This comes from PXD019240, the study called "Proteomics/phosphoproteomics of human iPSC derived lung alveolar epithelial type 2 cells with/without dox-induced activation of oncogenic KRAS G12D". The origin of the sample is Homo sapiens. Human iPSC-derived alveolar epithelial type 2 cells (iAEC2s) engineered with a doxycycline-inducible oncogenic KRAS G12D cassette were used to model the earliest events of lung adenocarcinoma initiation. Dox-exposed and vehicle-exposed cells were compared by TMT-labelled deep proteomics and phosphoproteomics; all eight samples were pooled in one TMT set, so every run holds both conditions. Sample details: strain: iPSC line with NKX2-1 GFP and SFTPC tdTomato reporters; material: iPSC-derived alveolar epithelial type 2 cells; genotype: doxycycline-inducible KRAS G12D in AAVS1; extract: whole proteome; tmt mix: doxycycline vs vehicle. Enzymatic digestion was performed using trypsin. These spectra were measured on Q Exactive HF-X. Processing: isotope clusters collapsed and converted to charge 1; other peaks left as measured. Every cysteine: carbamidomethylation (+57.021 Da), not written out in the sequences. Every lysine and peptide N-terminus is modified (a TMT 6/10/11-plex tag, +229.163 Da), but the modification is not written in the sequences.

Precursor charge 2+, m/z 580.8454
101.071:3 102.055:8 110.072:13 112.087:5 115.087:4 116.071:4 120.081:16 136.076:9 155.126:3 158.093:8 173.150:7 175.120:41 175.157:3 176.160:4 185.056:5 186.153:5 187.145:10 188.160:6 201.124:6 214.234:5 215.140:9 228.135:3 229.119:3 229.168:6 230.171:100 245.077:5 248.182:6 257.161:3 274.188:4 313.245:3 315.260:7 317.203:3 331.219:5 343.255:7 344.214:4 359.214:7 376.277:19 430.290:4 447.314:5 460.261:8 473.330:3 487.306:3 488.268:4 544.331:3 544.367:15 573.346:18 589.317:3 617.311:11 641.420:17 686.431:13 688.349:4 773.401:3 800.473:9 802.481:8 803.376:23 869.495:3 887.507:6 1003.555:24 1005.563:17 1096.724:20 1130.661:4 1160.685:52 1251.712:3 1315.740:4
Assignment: ETILNSVR
Chance of being right: 99%
Theoretical neutral mass: 1159.6764 Da
Intensity explained: 46%
Protein: Ribosome-releasing factor 2, mitochondrial (GFM2, Q969S9)
Protein's organism: Homo sapiens
Precursor neutral mass: 1159.676 Da
Fragment assignments: 102.055 is imm(E), 112.087 is imm(R-NH3), 158.093 is y1-NH3, 175.120 is y1, 230.171 is intact tag, 257.161 is y2-NH3, 274.188 is y2, 331.219 is a1, 359.214 is b1, 460.261 is b2, 573.346 is b3, 686.431 is b4, 800.473 is b5, 802.481 is y7, 869.495 is b6-H2O, 887.507 is b6, 1160.685 is prec